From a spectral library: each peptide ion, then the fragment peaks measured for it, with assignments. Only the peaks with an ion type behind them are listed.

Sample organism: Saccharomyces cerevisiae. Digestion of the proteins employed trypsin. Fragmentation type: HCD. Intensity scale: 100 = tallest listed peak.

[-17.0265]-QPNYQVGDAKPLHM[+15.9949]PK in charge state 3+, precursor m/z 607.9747
1. 101.072 / 16 "imm Q"
2. 110.072 / 45 "imm H"
3. 129.103 / 97 "y1-H2O"
4. 136.077 / 39 "imm Y"
5. 147.113 / 25 "y1"
6. 181.098 / 30 "a2"
7. 209.094 / 32 "b2"
8. 226.155 / 18 "y2-H2O"
9. 244.166 / 98 "y2"
10. 323.136 / 100 "b3"
11. 458.207 / 40 "a4"
12. 486.201 / 21 "b4"
13. 523.297 / 17 "y10-CH4SO++"
14. 555.299 / 27 "y10++"
15. 604.833 / 19 "y11++"
16. 660.348 / 26 "y12-NH3++"
17. 660.851 / 27 "y12-NH3++ iso1"
18. 674.400 / 39 "y6-CH4SO"
19. 738.400 / 73 "y6"
20. 1034.539 / 26 "y9-H2O"
Match confidence: 0.99